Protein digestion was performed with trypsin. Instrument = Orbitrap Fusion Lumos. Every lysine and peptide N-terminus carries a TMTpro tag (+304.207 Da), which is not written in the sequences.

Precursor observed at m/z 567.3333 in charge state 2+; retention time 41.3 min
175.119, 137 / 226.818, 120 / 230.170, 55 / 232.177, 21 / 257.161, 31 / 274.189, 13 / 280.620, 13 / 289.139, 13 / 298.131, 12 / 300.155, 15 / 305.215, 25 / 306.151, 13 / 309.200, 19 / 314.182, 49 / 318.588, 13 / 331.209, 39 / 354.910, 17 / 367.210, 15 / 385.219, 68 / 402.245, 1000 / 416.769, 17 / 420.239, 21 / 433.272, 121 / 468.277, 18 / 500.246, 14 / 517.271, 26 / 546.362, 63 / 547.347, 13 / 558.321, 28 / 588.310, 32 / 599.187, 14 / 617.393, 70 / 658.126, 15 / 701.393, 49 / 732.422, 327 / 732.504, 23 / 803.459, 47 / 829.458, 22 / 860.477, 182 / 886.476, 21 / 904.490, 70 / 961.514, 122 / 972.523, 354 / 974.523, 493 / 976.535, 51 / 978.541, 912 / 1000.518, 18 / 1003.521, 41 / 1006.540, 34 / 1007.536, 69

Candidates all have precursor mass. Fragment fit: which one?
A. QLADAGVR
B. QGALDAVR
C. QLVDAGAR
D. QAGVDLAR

Candidate A: QLADAGVR. Matched ions (b and y): 13 for A, 5 for B, 5 for C and 3 for D.

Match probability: 99%
Fragment annotation: 175.119 y1; 274.189 y2; 331.209 y3; 402.245 y4; 517.271 y5; 588.310 y6; 701.393 y7; 433.272 b1; 546.362 b2; 617.393 b3; 732.422 b4; 803.459 b5; 860.477 b6; 257.161 y2-NH3; 314.182 y3-NH3; 385.219 y4-NH3; 500.246 y5-NH3; 300.155 LAD internal; 305.215 intact tag